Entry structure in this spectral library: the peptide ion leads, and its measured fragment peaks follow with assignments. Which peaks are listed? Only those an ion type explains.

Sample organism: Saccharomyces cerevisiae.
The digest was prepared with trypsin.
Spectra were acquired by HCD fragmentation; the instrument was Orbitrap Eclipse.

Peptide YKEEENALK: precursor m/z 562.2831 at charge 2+
260.197 = 3 [y2]
275.137 = 6 [b2-NH3]
292.165 = 18 [b2]
445.275 = 3 [y4]
472.240 = 8 [y8-NH3^2+]
480.751 = 34 [y8^2+]
553.772 = 11 [p-NH3^2+]
574.318 = 8 [y5]
703.358 = 20 [y6]
814.388 = 16 [y7-H2O]
832.401 = 100 [y7]
864.368 = 8 [b7]
960.490 = 10 [y8]
977.454 = 7 [b8]
Estimated confidence: 99%